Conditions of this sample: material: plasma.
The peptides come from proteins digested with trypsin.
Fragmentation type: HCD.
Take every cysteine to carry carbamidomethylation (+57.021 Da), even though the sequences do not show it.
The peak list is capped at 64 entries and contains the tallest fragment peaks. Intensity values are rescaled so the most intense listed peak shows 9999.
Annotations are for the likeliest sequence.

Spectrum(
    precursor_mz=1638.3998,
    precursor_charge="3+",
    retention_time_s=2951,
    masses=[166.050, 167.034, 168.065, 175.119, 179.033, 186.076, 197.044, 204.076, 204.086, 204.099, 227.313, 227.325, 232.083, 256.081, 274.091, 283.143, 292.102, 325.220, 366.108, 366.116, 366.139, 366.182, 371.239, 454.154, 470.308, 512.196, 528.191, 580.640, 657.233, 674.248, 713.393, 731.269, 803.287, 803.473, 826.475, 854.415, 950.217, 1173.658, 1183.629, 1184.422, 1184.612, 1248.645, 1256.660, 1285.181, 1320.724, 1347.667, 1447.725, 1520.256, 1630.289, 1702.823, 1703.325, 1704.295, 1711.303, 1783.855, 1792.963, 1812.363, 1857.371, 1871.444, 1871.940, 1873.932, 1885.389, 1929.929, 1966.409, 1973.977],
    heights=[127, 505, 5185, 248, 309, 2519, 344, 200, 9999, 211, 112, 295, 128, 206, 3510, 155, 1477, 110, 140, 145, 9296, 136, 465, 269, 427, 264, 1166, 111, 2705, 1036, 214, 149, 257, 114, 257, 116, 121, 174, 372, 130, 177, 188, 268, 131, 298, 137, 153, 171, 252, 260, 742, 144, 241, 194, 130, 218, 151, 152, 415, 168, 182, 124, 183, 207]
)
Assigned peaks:
m/z 168.065: HexNAc-2H2O
m/z 175.119: y1
m/z 186.076: HexNAc-H2O
m/z 204.086: HexNAc
m/z 274.091: NeuAc-H2O
m/z 292.102: NeuAc
m/z 366.139: HexHexNAc
m/z 371.239: y3
m/z 470.308: y4
m/z 512.196: HexHexNAcFuc
m/z 528.191: Hex2HexNAc
m/z 657.233: HexHexNAcNeuAc
m/z 713.393: y6
m/z 826.475: y7
m/z 1173.658: y10
m/z 1183.629: Y1++
m/z 1256.660: Y1+Fuc++
m/z 1285.181: Y2++
m/z 1320.724: y11
Candidate: VSN(+2748.97)QTLSLFFTVLQDVPVR as its M+1 isotope
Conf.: fairly high, 90%
Other contenders: none close
Modifications: an N-glycan of composition HexNAc5Hex8Fuc1NeuAc1 on N3
Calculated mass: 4911.1463 Da
Explained intensity: 80%
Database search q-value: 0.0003
Residues the ladder does not order: V1-L8, F10-V12, Q14-D15, P17-V18